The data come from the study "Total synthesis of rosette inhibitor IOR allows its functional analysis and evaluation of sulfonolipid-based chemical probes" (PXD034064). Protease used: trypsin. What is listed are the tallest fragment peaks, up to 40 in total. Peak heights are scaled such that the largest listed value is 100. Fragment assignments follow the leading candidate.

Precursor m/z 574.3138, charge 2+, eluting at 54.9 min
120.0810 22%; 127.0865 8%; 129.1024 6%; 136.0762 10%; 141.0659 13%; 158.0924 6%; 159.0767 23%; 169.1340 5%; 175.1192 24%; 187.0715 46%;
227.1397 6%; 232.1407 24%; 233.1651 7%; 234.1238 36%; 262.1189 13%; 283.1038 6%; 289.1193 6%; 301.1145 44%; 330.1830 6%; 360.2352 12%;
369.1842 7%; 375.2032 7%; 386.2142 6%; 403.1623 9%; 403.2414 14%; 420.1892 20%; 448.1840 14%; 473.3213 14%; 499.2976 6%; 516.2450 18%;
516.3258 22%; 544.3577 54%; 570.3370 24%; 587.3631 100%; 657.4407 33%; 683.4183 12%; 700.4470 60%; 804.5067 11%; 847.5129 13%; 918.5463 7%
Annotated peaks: 175.1192 -> y1; 232.1407 -> y2; 403.2414 -> y3; 516.3258 -> y4; 587.3631 -> y5; 700.4470 -> y6; 847.5129 -> y7; 187.0715 -> b2; 301.1145 -> b3; 448.1840 -> b4; 158.0924 -> y1-NH3; 386.2142 -> y3-NH3; 499.2976 -> y4-NH3; 570.3370 -> y5-NH3; 683.4183 -> y6-NH3; 283.1038 -> b3-H2O; 159.0767 -> a2; 420.1892 -> a4; 234.1238 -> NF-CO internal; 262.1189 -> NF internal; 375.2032 -> NFI internal; 120.0810 -> Imm-F
Candidate: GENFIALK(carb)GR (90%)
PTMs: carbamylation on K8 | Monoisotopic mass: 1146.6146 Da | Precursor mass error: -1.3 ppm | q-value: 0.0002 | Neutral mass: 1146.613 Da | Residues the ladder does not order: G1-E2